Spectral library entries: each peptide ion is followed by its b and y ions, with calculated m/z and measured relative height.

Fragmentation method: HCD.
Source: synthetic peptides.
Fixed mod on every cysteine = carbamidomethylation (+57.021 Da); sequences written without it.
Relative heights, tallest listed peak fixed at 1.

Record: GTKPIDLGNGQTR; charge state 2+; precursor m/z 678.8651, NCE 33
159.0764;0.02 [b2]
175.1190;0.03 [y1]
276.1666;0.01 [y2]
287.1714;0.02 [b3]
384.2242;0.02 [b4]
461.2467;0.02 [y4]
487.2567;0.01 [y9^2+]
497.3082;0.01 [b5]
535.7831;0.08 [y10^2+]
575.2896;0.02 [y5]
591.8093;0.01 [b12^2+]
599.8306;0.09 [y11^2+]
612.3351;0.02 [b6]
632.3110;0.12 [y6]
725.4192;0.01 [b7]
745.3951;0.22 [y7]
860.4221;0.20 [y8]
973.5061;0.10 [y9]
1070.5588;1.00 [y10]
1198.6538;0.01 [y11]

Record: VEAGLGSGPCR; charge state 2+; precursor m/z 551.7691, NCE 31
175.1190;0.25 [y1]
229.1183;0.81 [b2]
288.6316;0.01 [y5^2+]
300.1554;0.13 [b3]
317.1423;0.01 [y6^2+]
335.1496;0.02 [y2]
357.1768;0.14 [b4]
373.6843;0.04 [y7^2+]
402.1951;0.02 [y8^2+]
432.2024;0.07 [y3]
437.7136;0.01 [y9^2+]
470.2609;0.05 [b5]
489.2238;0.22 [y4]
502.2349;0.01 [y10^2+]
527.2824;0.01 [b6]
576.2559;0.19 [y5]
614.3144;0.01 [b7]
633.2773;1.00 [y6]
671.3359;0.01 [b8]
746.3614;0.14 [y7]
803.3829;0.48 [y8]
874.4200;0.89 [y9]
928.4193;0.01 [b10]
1003.4626;0.12 [y10]

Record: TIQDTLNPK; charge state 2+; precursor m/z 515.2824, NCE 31
147.1128;0.41 [y1]
215.1390;0.43 [b2]
244.1656;0.61 [y2]
343.1976;0.14 [b3]
358.2085;0.38 [y3]
408.2165;0.05 [y7^2+]
458.2245;0.07 [b4]
471.2926;0.13 [y4]
572.3402;0.22 [y5]
687.3672;0.50 [y6]
786.3992;0.02 [b7]
815.4258;1.00 [y7]
883.4520;0.02 [b8]

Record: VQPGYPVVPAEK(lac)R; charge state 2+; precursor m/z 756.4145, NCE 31
175.1190;0.20 [y1]
228.1343;0.41 [b2]
325.1870;0.01 [b3]
375.2350;0.10 [y2]
382.2085;0.09 [b4]
484.2822;0.17 [y8^2+]
545.2719;0.11 [b5]
565.8138;0.15 [y9^2+]
575.3148;0.02 [y4]
594.3246;0.02 [y10^2+]
642.3246;0.02 [b6]
642.8510;0.25 [y11^2+]
672.3675;0.52 [y5]
771.4359;0.12 [y6]
840.4614;0.01 [b8]
870.5043;0.07 [y7]
967.5571;1.00 [y8]
1130.6205;0.02 [y9]
1137.5939;0.01 [b11]
1187.6418;0.06 [y10]
1284.6947;0.38 [y11]
1412.7533;0.01 [y12]

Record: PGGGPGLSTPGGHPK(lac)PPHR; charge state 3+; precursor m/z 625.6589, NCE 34
155.0815;0.21 [b2]
175.1190;0.19 [y1]
212.1030;0.19 [b3]
253.6453;0.02 [y4^2+]
269.1244;0.25 [b4]
312.1779;0.02 [y2]
353.7034;0.01 [y5^2+]
366.1772;0.03 [b5]
402.2298;0.27 [y6^2+]
409.2306;0.05 [y3]
423.1987;0.06 [b6]
470.7592;0.04 [y7^2+]
499.2700;0.01 [y8^2+]
506.2834;0.70 [y4]
527.7807;0.02 [y9^2+]
536.2827;0.12 [b7]
536.7621;0.06 [b13^2+]
576.3071;0.38 [y10^2+]
623.3148;0.03 [b8]
626.8309;0.08 [y11^2+]
670.3469;0.15 [y12^2+]
685.3466;0.03 [b15^2+]
706.3995;0.07 [y5]
724.3624;0.03 [b9]
726.8890;0.07 [y13^2+]
755.3997;0.10 [y14^2+]
803.4523;1.00 [y6]
803.9261;0.17 [y15^2+]
832.4368;0.05 [y16^2+]
850.9288;0.01 [b18^2+]
860.9475;0.05 [y17^2+]
889.4583;0.14 [y18^2+]
935.4581;0.07 [b12]
940.5112;0.03 [y7]
997.5326;0.03 [y8]
1054.5541;0.06 [y9]
1072.5171;0.13 [b13]
1151.6068;0.40 [y10]
1252.6545;0.06 [y11]
1339.6865;0.08 [y12]
1369.6859;0.01 [b15]

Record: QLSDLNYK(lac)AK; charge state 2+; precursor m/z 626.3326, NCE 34
147.1128;0.22 [y1]
218.1499;0.17 [y2]
242.1499;0.32 [b2]
418.2660;0.37 [y3]
444.2089;0.07 [b4]
695.3723;1.00 [y5]
808.4564;0.31 [y6]
1010.5153;1.00 [y8]

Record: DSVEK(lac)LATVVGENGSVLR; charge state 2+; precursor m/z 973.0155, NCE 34
175.1190;0.33 [y1]
288.2030;0.12 [y2]
302.1347;0.06 [b3]
431.1772;0.11 [b4]
531.3250;0.07 [y5]
631.2933;0.23 [b5]
645.3679;0.23 [y6]
744.3774;0.12 [b6]
774.4105;0.07 [y7]
815.4146;0.06 [b7]
831.4319;0.73 [y8]
916.4622;0.07 [b8]
930.5003;1.00 [y9]
1029.5687;0.43 [y10]
1130.6165;0.80 [y11]
1201.6536;0.98 [y12]
1314.7375;0.53 [y13]
1514.8536;0.13 [y14]
1643.8962;0.05 [y15]